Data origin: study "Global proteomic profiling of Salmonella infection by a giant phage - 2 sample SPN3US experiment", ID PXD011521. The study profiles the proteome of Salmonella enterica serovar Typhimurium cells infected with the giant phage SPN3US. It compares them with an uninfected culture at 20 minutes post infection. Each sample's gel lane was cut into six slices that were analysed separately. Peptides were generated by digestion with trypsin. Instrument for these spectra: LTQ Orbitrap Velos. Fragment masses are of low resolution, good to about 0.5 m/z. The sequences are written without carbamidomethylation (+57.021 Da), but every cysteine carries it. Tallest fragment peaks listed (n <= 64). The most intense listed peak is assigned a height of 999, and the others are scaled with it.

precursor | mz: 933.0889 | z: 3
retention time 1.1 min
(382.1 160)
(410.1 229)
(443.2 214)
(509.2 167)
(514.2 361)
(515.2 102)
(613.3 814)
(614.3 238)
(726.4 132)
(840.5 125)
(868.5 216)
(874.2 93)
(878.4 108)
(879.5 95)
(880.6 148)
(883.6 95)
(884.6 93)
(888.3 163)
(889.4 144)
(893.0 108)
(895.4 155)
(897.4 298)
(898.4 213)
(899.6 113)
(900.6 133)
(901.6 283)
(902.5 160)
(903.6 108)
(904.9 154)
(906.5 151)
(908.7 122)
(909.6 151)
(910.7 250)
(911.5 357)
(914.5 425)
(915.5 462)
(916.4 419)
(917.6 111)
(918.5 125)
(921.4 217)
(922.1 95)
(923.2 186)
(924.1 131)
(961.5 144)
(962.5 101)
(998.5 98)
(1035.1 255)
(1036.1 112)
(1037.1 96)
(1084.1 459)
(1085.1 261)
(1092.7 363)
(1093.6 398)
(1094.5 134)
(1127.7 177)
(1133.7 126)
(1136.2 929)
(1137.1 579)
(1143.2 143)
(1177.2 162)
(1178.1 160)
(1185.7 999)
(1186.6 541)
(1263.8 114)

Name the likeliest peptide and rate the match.
EAGGIVSDFTGGHNYM[+15.9949]M[+15.9949]TGNIVAGNPR, probability 99%

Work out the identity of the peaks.
m/z 443.2: y4
m/z 514.2: y5 +A
m/z 613.3: y6 +V
m/z 726.4: y7 +I
m/z 840.5: y8 +N
m/z 897.4: y9 +G
m/z 998.5: y10 +T
m/z 961.5: y18 2+
m/z 1035.1: y19 2+ +F
m/z 1092.7: y20 2+ +D
m/z 1136.2: y21 2+ +S
m/z 1185.7: y22 2+ +V
m/z 900.6: b17 2+
m/z 1263.8: b25 2+
m/z 410.1: b5-H2O
m/z 509.2: b6-H2O
m/z 515.2: y5 isotope
m/z 898.4: y9 isotope

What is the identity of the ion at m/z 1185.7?
m/z 1185.7 is y22 2+: the last 22 residues (VSDFTGGHNYMMTGNIVAGNPR), charge 2+.

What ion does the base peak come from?
Assignment for m/z 1185.7: y22 2+, i.e. the last 22 residues (VSDFTGGHNYMMTGNIVAGNPR), charge 2+.

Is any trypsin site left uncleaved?
None were missed.